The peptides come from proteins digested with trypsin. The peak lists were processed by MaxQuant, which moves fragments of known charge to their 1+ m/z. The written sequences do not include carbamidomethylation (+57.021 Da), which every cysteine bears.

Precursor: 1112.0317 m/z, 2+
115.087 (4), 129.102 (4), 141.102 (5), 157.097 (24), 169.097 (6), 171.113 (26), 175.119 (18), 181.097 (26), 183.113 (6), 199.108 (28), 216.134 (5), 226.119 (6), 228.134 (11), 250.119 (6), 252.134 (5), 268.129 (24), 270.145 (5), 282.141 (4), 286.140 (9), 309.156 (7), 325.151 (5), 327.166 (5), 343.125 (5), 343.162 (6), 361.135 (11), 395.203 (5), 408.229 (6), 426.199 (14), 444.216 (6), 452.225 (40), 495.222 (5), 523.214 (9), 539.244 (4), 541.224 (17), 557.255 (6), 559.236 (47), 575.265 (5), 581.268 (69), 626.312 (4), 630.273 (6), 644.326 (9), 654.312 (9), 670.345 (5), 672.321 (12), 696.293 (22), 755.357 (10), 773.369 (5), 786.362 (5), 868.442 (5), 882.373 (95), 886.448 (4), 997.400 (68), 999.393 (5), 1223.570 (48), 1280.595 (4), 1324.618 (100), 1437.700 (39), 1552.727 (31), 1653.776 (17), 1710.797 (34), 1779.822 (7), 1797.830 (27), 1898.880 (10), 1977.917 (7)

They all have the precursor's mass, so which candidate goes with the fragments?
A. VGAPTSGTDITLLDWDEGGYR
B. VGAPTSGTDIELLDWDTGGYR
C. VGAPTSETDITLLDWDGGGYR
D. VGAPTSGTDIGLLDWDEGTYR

A, which is VGAPTSGTDITLLDWDEGGYR. Matched b and y fragment ions: 18 for A, 13 for B, 8 for C and 11 for D.

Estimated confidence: confident, 99%
Assigned peaks: 175.119 (y1); 395.203 (y3); 452.225 (y4); 581.268 (y5); 696.293 (y6); 882.373 (y7); 997.400 (y8); 1223.570 (y10); 1324.618 (y11); 1437.700 (y12); 1552.727 (y13); 1653.776 (y14); 1710.797 (y15); 1797.830 (y16); 1898.880 (y17); 157.097 (b2); 228.134 (b3); 786.362 (b9); 1779.822 (y16-H2O); 1977.917 (y18-H2O); 129.102 (a2); 141.102 (internal AP-CO); 169.097 (internal AP); 171.113 (internal PT-CO); 181.097 (internal PT-H2O); 199.108 (internal PT); 226.119 (internal GAP); 252.134 (internal APT-H2O); 268.129 (internal PTS-H2O); 270.145 (internal APT); 286.140 (internal PTS); 327.166 (internal GAPT); 343.162 (internal PTSG); 361.135 (internal SGTD); 559.236 (internal PTSGTD)